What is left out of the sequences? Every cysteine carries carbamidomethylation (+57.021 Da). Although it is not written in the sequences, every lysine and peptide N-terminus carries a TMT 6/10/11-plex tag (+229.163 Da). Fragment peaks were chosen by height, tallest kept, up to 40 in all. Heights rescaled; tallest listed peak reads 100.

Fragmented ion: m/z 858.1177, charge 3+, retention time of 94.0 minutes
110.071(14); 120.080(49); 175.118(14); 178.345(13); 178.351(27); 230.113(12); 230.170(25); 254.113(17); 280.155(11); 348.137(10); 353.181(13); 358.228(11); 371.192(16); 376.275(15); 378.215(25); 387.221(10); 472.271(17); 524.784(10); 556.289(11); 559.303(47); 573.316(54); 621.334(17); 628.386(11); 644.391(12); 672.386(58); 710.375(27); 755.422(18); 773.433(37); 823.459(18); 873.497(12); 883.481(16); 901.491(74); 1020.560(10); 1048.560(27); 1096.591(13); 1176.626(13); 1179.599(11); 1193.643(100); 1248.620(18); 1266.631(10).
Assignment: QNSLTQFMSIPSSVIHPAMVR (confidence 0.90)
Modified residues: only the fixed ones; Calculated mass: 2571.3504 Da; Mass error: -7.4 ppm; Intensity explained: 84%; Cleavages seen: 15 of 20; Taxon: Homo sapiens; Measured neutral mass: 2571.331 Da
Assignments:
110.071(14) = Imm-H; 120.080(49) = Imm-F; 175.118(14) = y1; 178.345(13) = unknown; 178.351(27) = unknown; 230.113(12) = int. TQ; 230.170(25) = cleaved tag; 254.113(17) = unknown; 280.155(11) = unknown; 348.137(10) = unknown; 353.181(13) = unknown; 358.228(11) = b1; 371.192(16) = int. PSSV; 376.275(15) = unknown; 378.215(25) = unknown; 387.221(10) = int. SSVI; 472.271(17) = b2; 524.784(10) = unknown; 556.289(11) = y5-NH3; 559.303(47) = b3; 573.316(54) = y5; 621.334(17) = int. PSSVIH; 628.386(11) = unknown; 644.391(12) = a4; 672.386(58) = b4; 710.375(27) = y6; 755.422(18) = b5-H2O; 773.433(37) = b5; 823.459(18) = y7; 873.497(12) = a6; 883.481(16) = b6-H2O; 901.491(74) = b6; 1020.560(10) = a7; 1048.560(27) = b7; 1096.591(13) = y10; 1176.626(13) = y11-NH3; 1179.599(11) = b8; 1193.643(100) = y11; 1248.620(18) = b9-H2O; 1266.631(10) = b9.

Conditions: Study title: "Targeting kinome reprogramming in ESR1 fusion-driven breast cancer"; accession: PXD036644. The study covers Homo sapiens and Mus musculus. Conditions of this sample: material: patient-derived xenograft tumor; clinical group: ER-positive breast cancer; fraction: 04. Peptides were produced with trypsin as the protease. Data were collected with HCD fragmentation on LTQ Orbitrap.